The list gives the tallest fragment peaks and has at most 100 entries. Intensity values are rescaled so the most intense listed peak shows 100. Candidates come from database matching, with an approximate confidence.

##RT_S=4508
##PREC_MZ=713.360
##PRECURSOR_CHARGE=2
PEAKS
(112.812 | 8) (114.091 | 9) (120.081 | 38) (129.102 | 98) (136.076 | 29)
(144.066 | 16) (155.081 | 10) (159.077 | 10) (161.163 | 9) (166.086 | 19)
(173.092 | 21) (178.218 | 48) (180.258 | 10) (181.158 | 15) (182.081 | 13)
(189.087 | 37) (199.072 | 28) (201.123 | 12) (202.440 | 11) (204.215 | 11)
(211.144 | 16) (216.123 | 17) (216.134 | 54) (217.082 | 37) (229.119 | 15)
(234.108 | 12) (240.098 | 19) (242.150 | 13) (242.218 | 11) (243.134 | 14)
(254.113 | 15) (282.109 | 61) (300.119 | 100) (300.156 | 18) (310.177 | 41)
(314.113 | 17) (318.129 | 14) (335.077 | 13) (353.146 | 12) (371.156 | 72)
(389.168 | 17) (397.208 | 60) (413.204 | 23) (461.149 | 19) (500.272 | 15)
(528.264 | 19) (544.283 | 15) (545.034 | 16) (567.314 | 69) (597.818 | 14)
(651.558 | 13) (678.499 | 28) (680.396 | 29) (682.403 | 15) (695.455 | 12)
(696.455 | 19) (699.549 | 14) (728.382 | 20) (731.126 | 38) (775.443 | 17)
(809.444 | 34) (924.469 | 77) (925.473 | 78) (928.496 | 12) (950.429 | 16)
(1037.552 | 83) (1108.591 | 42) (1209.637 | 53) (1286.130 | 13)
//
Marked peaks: 182.08 [y1 +Y]; 310.18 [y2 +K]; 397.21 [y3 +S]; 567.31 [y5 +GL]; 680.40 [y6 +L]; 809.44 [y7 +E]; 924.47 [y8 +D]; 1037.55 [y9 +L]; 1108.59 [y10 +A]; 1209.64 [y11 +T]; 217.08 [b2 +DT]; 318.13 [b3 +T]; 389.17 [b4 +A]; 199.07 [b2-H2O]; 300.12 [b3-H2O]; 371.16 [b4-H2O]; 189.09 [a2]; 155.08 [internal-TA-H2O]; 173.09 [internal-TA]; 201.12 [internal-LS]; 216.13 [internal-SK]; 229.12 [internal-LD]; 243.13 [internal-EL]; 300.16 [internal-ALD]; 136.08 [immonium Y]; 925.47 [y8 13C]
Possible identities:
- DTTALDELGLSKY (0.99)
Calculated mass: 1424.7035 Da | Explained intensity: 55% | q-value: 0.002 | Protein: Carbamoyl-phosphate synthase [ammonia], mitochondrial (CPS1, P31327) | Location: 108-120 | Taxon: Homo sapiens | Precursor neutral mass: 1424.705 Da | Residues whose order the peaks leave open: D1-T2, G9-L10

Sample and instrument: The specimen is from Homo sapiens. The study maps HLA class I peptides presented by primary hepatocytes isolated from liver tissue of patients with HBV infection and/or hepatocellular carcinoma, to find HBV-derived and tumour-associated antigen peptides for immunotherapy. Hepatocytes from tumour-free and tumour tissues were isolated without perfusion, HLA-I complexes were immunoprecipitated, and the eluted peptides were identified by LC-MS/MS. Experimental condition: extract: HLA-I bound peptides (immunoprecipitation). Take into account that no protease digestion was applied to these peptides. Spectra were recorded on Orbitrap Fusion Lumos using HCD fragmentation.